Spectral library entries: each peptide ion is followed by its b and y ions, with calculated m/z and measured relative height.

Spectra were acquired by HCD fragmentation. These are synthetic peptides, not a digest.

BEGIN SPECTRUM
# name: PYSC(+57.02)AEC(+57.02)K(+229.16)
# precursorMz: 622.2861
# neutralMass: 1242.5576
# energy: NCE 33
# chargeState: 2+
M/Z          RA (%)       Annotation
======================================
261.123      45           b2
348.155      22           b3
376.276      26           y1
448.712      8            y5++
492.228      9            y6++
536.306      37           y2
573.760      10           y7++
579.223      10           b5
665.349      56           y3
736.386      37           y4
896.417      30           y5
983.449      100          y6
END SPECTRUM

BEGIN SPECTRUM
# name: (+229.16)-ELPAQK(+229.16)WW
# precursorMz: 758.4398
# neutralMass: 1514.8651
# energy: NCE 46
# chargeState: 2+
M/Z          RA (%)       Annotation
======================================
205.097      1            y1
359.213      100          b1
472.297      41           b2
569.350      8            b3
640.387      12           b4
748.434      6            y3
768.445      10           b5
876.493      3            y4
947.530      3            y5
1044.583     4            y6
END SPECTRUM

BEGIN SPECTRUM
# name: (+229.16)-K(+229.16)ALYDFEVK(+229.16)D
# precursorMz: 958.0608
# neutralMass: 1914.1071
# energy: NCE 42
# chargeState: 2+
M/Z          RA (%)       Annotation
======================================
134.045      2            y1
491.303      43           y2
525.323      32           b5++
587.428      100          b1
590.371      29           y3
598.858      4            b6++
658.465      50           b2
663.379      5            b7++
719.414      6            y4
771.549      31           b3
866.482      21           y5
934.613      11           b4
981.509      7            y6
1049.640     62           b5
1144.572     6            y7
1196.708     10           b6
1325.751     19           b7
1328.694     3            y9
1424.819     4            b8
END SPECTRUM

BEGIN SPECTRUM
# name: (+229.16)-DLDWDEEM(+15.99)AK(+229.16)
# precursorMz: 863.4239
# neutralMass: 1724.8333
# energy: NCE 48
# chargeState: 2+
M/Z          RA (%)       Annotation
======================================
345.197      100          b1
376.276      18           y1
447.313      13           y2
458.281      14           b2
573.308      55           b3
759.387      3            b4
874.414      20           b5
1003.457     5            b6
1132.500     1            b7
END SPECTRUM

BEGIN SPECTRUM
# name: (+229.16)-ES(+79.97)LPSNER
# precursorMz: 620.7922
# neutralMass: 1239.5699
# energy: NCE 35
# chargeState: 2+
M/Z          RA (%)       Annotation
======================================
175.119      98           y1
304.162      13           y2
359.213      64           b1
418.204      7            y3
505.237      7            y4
526.211      26           b2
602.289      100          y5
639.295      13           b3
715.373      61           y6
823.380      1            b5
882.372      3            y7
937.423      3            b6
1066.466     7            b7
END SPECTRUM

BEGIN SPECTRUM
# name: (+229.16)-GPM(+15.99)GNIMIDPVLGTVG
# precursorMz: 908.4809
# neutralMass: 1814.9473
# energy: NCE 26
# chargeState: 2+
M/Z          RA (%)       Annotation
======================================
175.108      8            y2
333.177      6            y4
446.261      10           y5
588.301      6            b4
642.382      10           y7
815.428      24           b6
946.469      17           b7
1059.553     72           b8
1174.580     100          b9
1370.701     30           b11
1483.785     11           b12
1540.807     6            b13
END SPECTRUM

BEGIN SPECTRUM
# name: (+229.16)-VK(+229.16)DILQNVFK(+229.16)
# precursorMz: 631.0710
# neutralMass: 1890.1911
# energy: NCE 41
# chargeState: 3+
M/Z          RA (%)       Annotation
======================================
329.239      4            b1
343.752      2            b2++
376.276      21           y1
401.265      100          b3++
457.807      24           b4++
514.349      17           b5++
523.344      34           y2
578.379      19           b6++
622.413      11           y3
635.400      24           b7++
684.934      4            b8++
686.497      1            b2
736.456      14           y4
758.469      2            b9++
781.987      3            y9++
801.523      13           b3
864.514      6            y5
914.608      5            b4
977.598      4            y6
1027.692     5            b5
1090.682     4            y7
1155.750     2            b6
1205.709     1            y8
1269.793     3            b7
END SPECTRUM

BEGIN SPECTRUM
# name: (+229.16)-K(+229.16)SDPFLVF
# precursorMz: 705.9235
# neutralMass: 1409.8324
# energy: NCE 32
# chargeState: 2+
M/Z          RA (%)       Annotation
======================================
166.086      2            y1
265.155      5            y2
443.774      5            b4++
517.308      62           b5++
573.850      100          b6++
587.428      2            b1
622.360      2            y5
623.384      48           b7++
789.487      15           b3
1033.608     6            b5
1146.692     5            b6
END SPECTRUM

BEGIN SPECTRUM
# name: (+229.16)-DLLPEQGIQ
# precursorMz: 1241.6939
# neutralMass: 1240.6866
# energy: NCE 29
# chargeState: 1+
M/Z          RA (%)       Annotation
======================================
147.076      2            y1
345.197      16           b1
445.241      5            y4
458.281      39           b2
571.365      100          b3
668.418      3            b4
671.336      28           y6
784.420      3            y7
797.461      10           b5
925.519      9            b6
982.541      9            b7
1095.625     12           b8
END SPECTRUM

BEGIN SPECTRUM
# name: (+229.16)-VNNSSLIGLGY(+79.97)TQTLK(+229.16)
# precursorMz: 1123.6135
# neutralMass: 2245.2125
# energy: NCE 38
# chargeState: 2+
M/Z          RA (%)       Annotation
======================================
329.239      37           b1
376.276      100          y1
443.282      19           b2
489.360      33           y2
557.324      24           b3
590.407      32           y3
644.357      21           b4
718.466      11           y4
731.389      51           b5
819.514      16           y5
844.473      57           b6
957.557      45           b7
1014.578     25           b8
1062.543     4            y6
1119.565     16           y7
1127.662     16           b9
1184.684     6            b10
1232.649     8            y8
1289.670     25           y9
1402.754     9            y10
END SPECTRUM

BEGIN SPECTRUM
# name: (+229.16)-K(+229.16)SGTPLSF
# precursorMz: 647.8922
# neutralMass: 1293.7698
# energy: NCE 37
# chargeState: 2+
M/Z          RA (%)       Annotation
======================================
166.086      11           y1
253.118      18           y2
366.202      1            y3
416.768      100          b4++
463.255      14           y4
465.295      11           b5++
521.837      87           b6++
564.303      2            y5
565.353      50           b7++
587.428      10           b1
731.482      9            b3
832.529      28           b4
1042.666     4            b6
END SPECTRUM

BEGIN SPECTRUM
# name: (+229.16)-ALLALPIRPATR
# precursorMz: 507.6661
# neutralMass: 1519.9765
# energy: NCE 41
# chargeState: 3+
M/Z          RA (%)       Annotation
======================================
175.119      44           y1
222.632      2            y4++
276.167      2            y2
300.682      2            y5++
301.207      25           b1
347.204      3            y3
357.224      1            y6++
405.751      12           y7++
414.291      51           b2
444.257      48           y4
462.293      4            y8++
497.811      6            y9++
527.375      82           b3
539.371      5            b8++
554.353      9            y10++
598.413      100          b4
610.896      11           y11++
623.416      2            b10++
673.940      4            b11++
711.497      26           b5
810.494      10           y7
921.633      1            b7
923.578      2            y8
994.616      3            y9
1107.700     1            y10
END SPECTRUM

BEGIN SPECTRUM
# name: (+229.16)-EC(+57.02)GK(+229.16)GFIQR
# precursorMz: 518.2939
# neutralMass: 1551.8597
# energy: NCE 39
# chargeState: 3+
M/Z          RA (%)       Annotation
======================================
175.119      76           y1
303.178      6            y2
359.213      15           b1
416.262      4            y3
467.265      17           b4++
489.308      2            y6++
495.776      57           b5++
517.819      13           y7++
563.330      3            y4
569.310      100          b6++
576.265      1            b3
597.834      30           y8++
620.352      10           y5
625.852      52           b7++
689.881      48           b8++
END SPECTRUM